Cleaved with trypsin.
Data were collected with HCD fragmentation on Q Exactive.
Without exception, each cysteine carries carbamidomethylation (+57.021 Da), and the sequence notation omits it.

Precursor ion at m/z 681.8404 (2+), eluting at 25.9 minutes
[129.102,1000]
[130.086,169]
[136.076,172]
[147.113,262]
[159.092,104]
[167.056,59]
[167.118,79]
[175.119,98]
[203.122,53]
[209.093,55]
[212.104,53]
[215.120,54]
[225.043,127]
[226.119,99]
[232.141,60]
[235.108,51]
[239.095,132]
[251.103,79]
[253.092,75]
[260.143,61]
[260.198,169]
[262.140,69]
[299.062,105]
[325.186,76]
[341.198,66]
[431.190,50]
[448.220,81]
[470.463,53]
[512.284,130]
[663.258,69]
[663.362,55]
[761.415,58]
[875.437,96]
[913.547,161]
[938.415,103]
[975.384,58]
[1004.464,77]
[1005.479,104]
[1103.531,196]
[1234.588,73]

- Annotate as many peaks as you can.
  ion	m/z
y1-H2O	129.102
y1-NH3	130.086
imm. Y	136.076
y1	147.113
b2	260.143
y2	260.198
b3-H2O	341.198
y4	512.284
y7	875.437
y8	1004.464
y9	1103.531
y10	1234.588

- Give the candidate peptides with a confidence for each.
  KMVEAYEHDLK
P(correct): 99%
Other contenders: -